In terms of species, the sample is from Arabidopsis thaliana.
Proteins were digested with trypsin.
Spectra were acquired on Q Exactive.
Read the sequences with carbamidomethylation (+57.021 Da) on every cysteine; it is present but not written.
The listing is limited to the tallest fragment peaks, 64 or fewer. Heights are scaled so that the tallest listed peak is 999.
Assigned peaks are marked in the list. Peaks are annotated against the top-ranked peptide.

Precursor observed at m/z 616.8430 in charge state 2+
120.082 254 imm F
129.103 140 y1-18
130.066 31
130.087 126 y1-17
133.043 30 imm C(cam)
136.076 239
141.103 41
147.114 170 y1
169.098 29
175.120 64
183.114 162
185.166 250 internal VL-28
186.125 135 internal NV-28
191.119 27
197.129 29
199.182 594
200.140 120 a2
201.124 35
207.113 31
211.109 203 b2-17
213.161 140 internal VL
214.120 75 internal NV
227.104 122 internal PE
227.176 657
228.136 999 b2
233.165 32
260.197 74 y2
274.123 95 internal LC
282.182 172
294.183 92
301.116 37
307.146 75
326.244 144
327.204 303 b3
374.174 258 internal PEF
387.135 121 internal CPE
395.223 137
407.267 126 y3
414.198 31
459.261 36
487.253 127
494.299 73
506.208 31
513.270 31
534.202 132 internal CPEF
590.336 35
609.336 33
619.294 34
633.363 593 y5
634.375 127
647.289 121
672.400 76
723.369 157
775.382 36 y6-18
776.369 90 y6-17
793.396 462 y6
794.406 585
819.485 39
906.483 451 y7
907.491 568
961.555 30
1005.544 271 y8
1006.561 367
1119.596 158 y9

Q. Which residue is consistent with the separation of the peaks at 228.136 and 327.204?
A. The interval measures 99.068 and matches valine (V), residue mass 99.068.

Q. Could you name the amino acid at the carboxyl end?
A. Lysine, symbol K.

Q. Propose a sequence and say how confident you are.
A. INVLCPEFIK
Conf.: 0.99

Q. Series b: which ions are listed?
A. b2 and b3.

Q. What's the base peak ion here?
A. The peak at m/z 228.136 comes from b2, that is, the first 2 residues (IN), charge 1+.

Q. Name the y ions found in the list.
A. y1, y2, y3, y5, y6, y7, y8 and y9.